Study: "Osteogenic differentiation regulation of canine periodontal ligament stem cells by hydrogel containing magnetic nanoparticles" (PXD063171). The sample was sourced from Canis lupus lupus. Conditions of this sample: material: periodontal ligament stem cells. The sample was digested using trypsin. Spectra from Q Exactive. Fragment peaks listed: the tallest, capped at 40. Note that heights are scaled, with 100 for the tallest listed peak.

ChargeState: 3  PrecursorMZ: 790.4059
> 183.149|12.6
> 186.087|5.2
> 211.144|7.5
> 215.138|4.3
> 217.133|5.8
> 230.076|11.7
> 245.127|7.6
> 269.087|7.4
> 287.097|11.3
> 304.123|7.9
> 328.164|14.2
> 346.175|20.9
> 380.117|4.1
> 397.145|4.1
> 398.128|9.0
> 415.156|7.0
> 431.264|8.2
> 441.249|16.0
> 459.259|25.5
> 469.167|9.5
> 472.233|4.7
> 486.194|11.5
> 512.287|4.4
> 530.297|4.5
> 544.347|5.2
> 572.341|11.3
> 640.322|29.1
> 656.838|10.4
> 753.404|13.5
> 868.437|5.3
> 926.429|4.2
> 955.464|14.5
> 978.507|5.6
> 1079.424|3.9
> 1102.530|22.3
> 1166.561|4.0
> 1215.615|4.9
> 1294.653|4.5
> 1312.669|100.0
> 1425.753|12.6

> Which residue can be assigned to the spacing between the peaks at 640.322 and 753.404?
Measured gap 113.082 versus residue mass 113.084: a match to leucine or isoleucine (L/I).

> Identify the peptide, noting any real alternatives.
DNGQAPFTIIPIFSDLPAHGMK 99%

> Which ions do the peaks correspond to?
int IP-CO at 183.149, int GQ at 186.087, int IP at 211.144, int TI at 215.138, int PF-CO at 217.133, b2 at 230.076, int PF at 245.127, b3-H2O at 269.087, b3 at 287.097, int PFT-H2O at 328.164, int PFT at 346.175, b4-H2O at 397.145, b4-NH3 at 398.128, b4 at 415.156, int PFTI at 459.259, b5-NH3 at 469.167, y4 at 472.233, b5 at 486.194, int PFTII at 572.341, y6 at 640.322, y12 2+ at 656.838, y7 at 753.404, y8 at 868.437, b9-H2O at 926.429, y9 at 955.464, y10 at 1102.530, y11 at 1215.615, y12-H2O at 1294.653, y12 at 1312.669, y13 at 1425.753

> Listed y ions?
y4, y6, y7, y8, y9, y10, y11, y12 and y13.

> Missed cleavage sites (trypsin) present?
The peptide contains none.

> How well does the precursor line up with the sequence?
The error is +3.1 ppm relative to the theoretical m/z of 790.4035.

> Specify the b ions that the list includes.
b2, b3, b4 and b5.